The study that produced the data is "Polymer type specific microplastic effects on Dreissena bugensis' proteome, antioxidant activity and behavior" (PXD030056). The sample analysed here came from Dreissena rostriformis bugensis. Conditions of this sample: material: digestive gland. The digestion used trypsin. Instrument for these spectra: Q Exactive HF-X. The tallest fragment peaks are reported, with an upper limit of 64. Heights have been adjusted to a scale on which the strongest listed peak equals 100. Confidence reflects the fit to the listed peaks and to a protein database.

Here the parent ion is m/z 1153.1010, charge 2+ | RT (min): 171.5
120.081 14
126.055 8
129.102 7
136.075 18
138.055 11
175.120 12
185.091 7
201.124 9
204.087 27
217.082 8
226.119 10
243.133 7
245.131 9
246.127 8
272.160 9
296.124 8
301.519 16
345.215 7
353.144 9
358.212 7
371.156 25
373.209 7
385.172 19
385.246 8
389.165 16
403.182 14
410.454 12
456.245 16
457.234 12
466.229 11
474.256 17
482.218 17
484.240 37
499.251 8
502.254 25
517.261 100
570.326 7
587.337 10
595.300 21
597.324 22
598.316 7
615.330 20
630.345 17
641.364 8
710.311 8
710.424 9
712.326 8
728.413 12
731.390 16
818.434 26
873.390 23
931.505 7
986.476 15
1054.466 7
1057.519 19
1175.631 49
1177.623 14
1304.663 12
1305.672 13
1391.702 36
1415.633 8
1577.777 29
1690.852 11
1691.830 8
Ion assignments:
  517.261 y5
  630.345 y6
  731.390 y7
  818.434 y8
  931.505 y9
  1175.631 y11
  1304.663 y12
  1391.702 y13
  1577.777 y14
  1690.852 y15
  389.165 b4
  502.254 b5
  615.330 b6
  728.413 b7
  129.102 y1-H2O
  403.182 y4-NH3
  499.251 y5-H2O
  371.156 b4-H2O
  484.240 b5-H2O
  597.324 b6-H2O
  474.256 a5
  587.337 a6
  185.091 int PS
  201.124 int LS
  217.082 int SE
  272.160 int TGI
  358.212 int PFL
  373.209 int TTGI
  385.246 int TGIL
  120.081 imm(F)
  1305.672 y12 isotope
Shortlist:
* ETTGILLWSEPFLSTLPSGEK 99%
Mods: none | Molecular formula: C106H165N23O34 | Calculated mass: 2304.1889 Da | Mass error: -0.6 ppm | Bonds covered: 12 of 20 | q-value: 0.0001 | Protein: GB1/RHD3-type G domain-containing protein (DPMN_096075, A0A9D4L928) | Position in protein: 106-126 | Order taken from the database: E1-G4, P11-F12, P17-K21